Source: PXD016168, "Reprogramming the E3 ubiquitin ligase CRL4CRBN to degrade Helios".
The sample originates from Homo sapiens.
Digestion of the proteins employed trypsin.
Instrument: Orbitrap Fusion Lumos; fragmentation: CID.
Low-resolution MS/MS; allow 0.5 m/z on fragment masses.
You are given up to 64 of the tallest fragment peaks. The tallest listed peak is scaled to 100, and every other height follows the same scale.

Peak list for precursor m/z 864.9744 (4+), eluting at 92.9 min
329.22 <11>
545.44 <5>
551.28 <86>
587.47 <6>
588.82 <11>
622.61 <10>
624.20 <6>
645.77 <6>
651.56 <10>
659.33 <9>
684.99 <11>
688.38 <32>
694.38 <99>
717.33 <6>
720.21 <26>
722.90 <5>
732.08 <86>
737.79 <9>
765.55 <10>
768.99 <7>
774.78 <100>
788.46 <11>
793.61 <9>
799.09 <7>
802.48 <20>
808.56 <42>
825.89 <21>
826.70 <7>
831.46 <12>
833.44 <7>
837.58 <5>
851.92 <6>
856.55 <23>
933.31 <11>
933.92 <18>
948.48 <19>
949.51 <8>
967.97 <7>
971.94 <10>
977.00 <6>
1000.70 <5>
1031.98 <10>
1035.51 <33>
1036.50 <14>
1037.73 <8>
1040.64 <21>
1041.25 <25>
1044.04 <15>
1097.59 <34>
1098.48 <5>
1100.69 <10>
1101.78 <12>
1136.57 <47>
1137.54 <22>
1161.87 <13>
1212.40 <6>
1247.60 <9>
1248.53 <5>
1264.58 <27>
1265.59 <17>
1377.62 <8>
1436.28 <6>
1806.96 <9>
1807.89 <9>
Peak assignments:
  329.22 y3
  545.44 y5
  659.33 y6
  788.46 y7
  948.48 y8
  1035.51 y9
  1136.57 y10
  1264.58 y11
  1377.62 y12
  1806.96 y16
  587.47 b1
  720.21 b7²⁺
  933.31 b11²⁺
  977.00 b12²⁺
  651.56 b12³⁺
  1040.64 b13²⁺
  694.38 b13³⁺
  1097.59 b14²⁺
  732.08 b14³⁺
  774.78 b15³⁺
  808.56 b16³⁺
  971.94 b20³⁺
  1000.70 b21³⁺
  1044.04 b22³⁺
  1247.60 y11-NH3
  1031.98 b13-H2O²⁺
  825.89 y20³⁺ or b9²⁺
  949.51 y8 13C
  1036.50 y9 13C
  1137.54 y10 13C
  1248.53 y11-NH3 13C
  1265.59 y11 13C
  1807.89 y16 13C
Matches:
1. [TMT6plex]-K[TMT6plex]PIGQVK[TMT6plex]PDLTSQIQTSC[Carbamidomethyl]ENSEGPR [99%]
PTMs: a TMT 6/10/11-plex tag on the N-terminus, a TMT 6/10/11-plex tag on K1, a TMT 6/10/11-plex tag on K7 and carbamidomethylation on C18; Formula: C139[13C]12H253N38[15N]3O48S; Matched intensity: 65%; Organism: Homo sapiens; Neutral mass: 3455.868 Da; Order not fixed by the main ion series: P2-K7, P8-D9, L10-T11, G23-R25